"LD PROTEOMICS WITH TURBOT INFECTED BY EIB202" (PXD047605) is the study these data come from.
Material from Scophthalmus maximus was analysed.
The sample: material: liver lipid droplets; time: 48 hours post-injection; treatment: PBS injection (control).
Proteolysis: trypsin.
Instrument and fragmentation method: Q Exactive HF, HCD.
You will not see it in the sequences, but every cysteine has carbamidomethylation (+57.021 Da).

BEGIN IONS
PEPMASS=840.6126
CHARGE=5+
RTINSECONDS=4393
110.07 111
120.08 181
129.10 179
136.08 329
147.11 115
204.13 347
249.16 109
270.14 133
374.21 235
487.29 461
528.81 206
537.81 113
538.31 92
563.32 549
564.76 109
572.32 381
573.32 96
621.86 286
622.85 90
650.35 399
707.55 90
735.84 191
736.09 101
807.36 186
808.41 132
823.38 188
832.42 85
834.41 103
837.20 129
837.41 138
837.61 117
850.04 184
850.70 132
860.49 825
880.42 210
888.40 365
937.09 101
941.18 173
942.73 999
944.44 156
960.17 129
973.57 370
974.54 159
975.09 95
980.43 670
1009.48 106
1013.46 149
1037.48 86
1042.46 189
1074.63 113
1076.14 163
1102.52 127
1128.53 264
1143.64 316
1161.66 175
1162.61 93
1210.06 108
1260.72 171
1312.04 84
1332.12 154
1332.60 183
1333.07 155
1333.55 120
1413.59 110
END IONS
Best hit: KGTTVYPLLTSVLYDESEWEKPHSFYPAHFLDEDGK (confidence 99%)
PTMs: none
Molecular formula: C195H280N44O60
Explained intensity: 71%
Bonds covered: 18 of 35
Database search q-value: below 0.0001
Neutral mass: 4198.027 Da
Peak labels: 110.07 [imm H]; 120.08 [imm F]; 129.10 [y1-H2O]; 136.08 [imm Y]; 147.11 [y1]; 204.13 [y2]; 270.14 [b3-NH3]; 374.21 [b7++]; 487.29 [b5]; 528.81 [b10-H2O++]; 537.81 [b10++]; 572.32 [b11-H2O++]; 621.86 [b12-H2O++]; 650.35 [b6]; 823.38 [y7]; 837.20 [precursor-NH3^5]; 837.41 [precursor-NH3^5 13C]; 837.61 [precursor-NH3^5 13C2]; 850.04 [y21+++]; 860.49 [b8]; 880.42 [y15++]; 888.40 [y22+++]; 942.73 [y23+++]; 944.44 [y16++]; 973.57 [b9]; 980.43 [y24+++]; 1013.46 [y25+++]; 1042.46 [y26+++]; 1074.63 [b10]; 1076.14 [y27+++]; 1128.53 [y10]; 1143.64 [b11-H2O]; 1161.66 [b11]; 1210.06 [y20++]; 1260.72 [b12]; 1413.59 [y23++]